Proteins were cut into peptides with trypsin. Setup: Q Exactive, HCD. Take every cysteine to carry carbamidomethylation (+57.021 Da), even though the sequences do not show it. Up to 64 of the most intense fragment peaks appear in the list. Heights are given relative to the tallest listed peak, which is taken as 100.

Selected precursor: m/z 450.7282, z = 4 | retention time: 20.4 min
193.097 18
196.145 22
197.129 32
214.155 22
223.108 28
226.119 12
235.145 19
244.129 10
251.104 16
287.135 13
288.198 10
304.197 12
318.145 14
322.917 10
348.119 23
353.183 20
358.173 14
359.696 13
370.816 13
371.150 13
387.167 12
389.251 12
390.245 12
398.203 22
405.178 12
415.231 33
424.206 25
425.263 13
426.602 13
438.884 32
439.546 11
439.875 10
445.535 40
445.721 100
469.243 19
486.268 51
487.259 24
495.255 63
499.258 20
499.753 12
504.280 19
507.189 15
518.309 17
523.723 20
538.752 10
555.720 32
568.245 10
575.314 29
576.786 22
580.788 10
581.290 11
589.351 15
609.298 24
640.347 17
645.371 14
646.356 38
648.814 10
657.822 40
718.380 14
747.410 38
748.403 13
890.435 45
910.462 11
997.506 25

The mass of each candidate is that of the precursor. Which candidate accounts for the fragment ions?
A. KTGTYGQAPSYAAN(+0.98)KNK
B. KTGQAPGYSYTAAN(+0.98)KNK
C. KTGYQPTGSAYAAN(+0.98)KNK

(B)
The b and y ion matches total 6 for A, 18 for B and 5 for C.

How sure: fairly high, 90%
Runners-up: KTGQAPGYSYTAANKN(+0.98)K, very low, 10%
Fragment annotation, assuming the first: 223.108 int YS-CO, 226.119 int APG, 244.129 y2-NH3+, 251.104 int YS, 287.135 int TGQ, 318.145 int PGY, 358.173 int N(+0.98)KN, 389.251 y3+, 398.203 b4-NH3+, 405.178 int PGYS, 415.231 b4+, 438.884 y12+++, 445.721 b9++, 469.243 b5-NH3+, 486.268 b5+, 487.259 y4-NH3+, 499.258 y9++, 504.280 y4+, 568.245 int PGYSY, 575.314 y5+, 580.788 y10++, 581.290 y10++ isotope, 609.298 y11++, 640.347 b7+, 646.356 y6+, 648.814 b13++, 657.822 y12++, 747.410 y7+, 890.435 b9+, 910.462 y8+, 997.506 y9+